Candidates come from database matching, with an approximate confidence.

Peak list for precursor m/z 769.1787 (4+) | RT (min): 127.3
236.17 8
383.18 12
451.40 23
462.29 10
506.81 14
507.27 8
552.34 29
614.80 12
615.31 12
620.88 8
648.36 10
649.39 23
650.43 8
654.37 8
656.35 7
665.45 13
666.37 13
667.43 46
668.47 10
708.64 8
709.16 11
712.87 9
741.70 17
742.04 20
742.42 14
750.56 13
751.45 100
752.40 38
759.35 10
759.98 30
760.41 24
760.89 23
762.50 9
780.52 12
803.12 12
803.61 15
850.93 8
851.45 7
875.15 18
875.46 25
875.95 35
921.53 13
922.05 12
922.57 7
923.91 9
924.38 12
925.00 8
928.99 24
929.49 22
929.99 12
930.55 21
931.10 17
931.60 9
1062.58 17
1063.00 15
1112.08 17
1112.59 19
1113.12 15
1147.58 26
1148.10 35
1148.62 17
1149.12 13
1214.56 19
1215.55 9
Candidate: (itraq8)-TATESFASDPILYRPVAVALDTK(itraq8)
Certainty: 90%
Molecular formula: C125[13C]14H225N33[15N]2O42
Theoretical neutral mass: 3072.6957 Da
Error: -3.2 ppm
Intensity explained: 29%
Cleavages seen: 11 of 22
Observed mass: 3072.686 Da
Residues the ladder does not order: T1-D9, L12-Y13, P15-A17
Ion assignments:
236.17 8 none
383.18 12 none
451.40 23 y(1)
462.29 10 none
506.81 14 none
507.27 8 none
552.34 29 y(2)
614.80 12 none
615.31 12 none
620.88 8 y(14) 3+
648.36 10 none
649.39 23 y(3)-H2O
650.43 8 y(3)-H2O 13C
654.37 8 none
656.35 7 b(10) 2+
665.45 13 none
666.37 13 none
667.43 46 y(3)
668.47 10 y(3) 13C
708.64 8 none
709.16 11 none
712.87 9 b(11) 2+
741.70 17 none
742.04 20 none
742.42 14 none
750.56 13 none
751.45 100 none
752.40 38 none
759.35 10 none
759.98 30 none
760.41 24 none
760.89 23 none
762.50 9 y(4)-H2O
780.52 12 y(4)
803.12 12 none
803.61 15 none
850.93 8 b(13) 2+
851.45 7 y(5)
875.15 18 none
875.46 25 none
875.95 35 none
921.53 13 none
922.05 12 none
922.57 7 none
923.91 9 none
924.38 12 none
925.00 8 none
928.99 24 b(14) 2+
929.49 22 none
929.99 12 none
930.55 21 none
931.10 17 none
931.60 9 none
1062.58 17 b(17) 2+
1063.00 15 none
1112.08 17 none
1112.59 19 b(18) 2+
1113.12 15 none
1147.58 26 none
1148.10 35 b(19) 2+
1148.62 17 none
1149.12 13 none
1214.56 19 b(9)
1215.55 9 b(9) 13C

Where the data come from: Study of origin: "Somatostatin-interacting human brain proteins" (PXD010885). In terms of species, the sample is from Homo sapiens. Sample conditions: material: brain frontal lobe extract; clinical group: non-dementia postmortem; extract: streptavidin affinity capture eluate with biotinylated somatostatin peptide baits; mixed baits: SST28, SST14, SST14Δ7–10 control. Peptides were produced with trypsin as the protease. MS/MS on Orbitrap Fusion ETD, fragmentation by CID. Low-resolution MS/MS; allow 0.5 m/z on fragment masses.